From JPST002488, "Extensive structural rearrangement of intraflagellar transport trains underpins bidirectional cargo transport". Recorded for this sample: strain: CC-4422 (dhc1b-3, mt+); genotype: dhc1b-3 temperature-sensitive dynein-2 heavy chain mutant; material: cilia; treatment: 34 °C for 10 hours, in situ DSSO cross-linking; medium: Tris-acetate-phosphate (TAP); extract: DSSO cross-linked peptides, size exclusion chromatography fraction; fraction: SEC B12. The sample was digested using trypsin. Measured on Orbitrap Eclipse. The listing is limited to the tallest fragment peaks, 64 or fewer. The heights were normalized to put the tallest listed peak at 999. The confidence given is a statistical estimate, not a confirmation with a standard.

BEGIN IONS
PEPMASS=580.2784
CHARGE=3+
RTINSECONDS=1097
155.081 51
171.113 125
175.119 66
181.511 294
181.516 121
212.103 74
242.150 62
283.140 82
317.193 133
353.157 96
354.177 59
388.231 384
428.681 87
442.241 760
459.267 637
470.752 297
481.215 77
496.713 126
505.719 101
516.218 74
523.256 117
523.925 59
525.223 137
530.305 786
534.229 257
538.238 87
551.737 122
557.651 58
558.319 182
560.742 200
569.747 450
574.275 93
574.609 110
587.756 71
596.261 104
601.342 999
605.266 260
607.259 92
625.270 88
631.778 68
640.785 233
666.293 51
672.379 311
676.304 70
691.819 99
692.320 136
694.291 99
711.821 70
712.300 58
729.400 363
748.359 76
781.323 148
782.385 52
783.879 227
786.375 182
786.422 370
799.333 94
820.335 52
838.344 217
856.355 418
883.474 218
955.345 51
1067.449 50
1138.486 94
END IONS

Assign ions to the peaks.
175.119 y1; 317.193 y3; 388.231 y4; 459.267 y5; 530.305 y6; 601.342 y7; 672.379 y8; 729.400 y9; 786.422 y10; 883.474 y11; 442.241 y11++; 470.752 y12++; 353.157 b3; 481.215 b5; 538.238 b6; 625.270 b7; 712.300 b8; 799.333 b9; 856.355 b10; 428.681 b10++; 505.719 b12++; 1067.449 b13; 534.229 b13++; 1138.486 b14; 569.747 b14++; 605.266 b15++; 640.785 b16++; 676.304 b17++; 711.821 b18++; 607.259 b7-H2O; 694.291 b8-H2O; 781.323 b9-H2O; 838.344 b10-H2O; 496.713 b12-H2O++; 525.223 b13-H2O++; 560.742 b14-H2O++; 596.261 b15-H2O++; 631.778 b16-H2O++; 574.275 p-H2O+++; 574.609 p-NH3+++; 155.081 int(GP); 212.103 int(GPG); 283.140 int(PGGA); 354.177 int(PGGAA)

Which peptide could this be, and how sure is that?
1. SQHGAGSSSGPGGAAAAAAAR | 99%

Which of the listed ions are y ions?
y1, y3, y4, y5, y6, y7, y8, y9, y10, y11 and y12.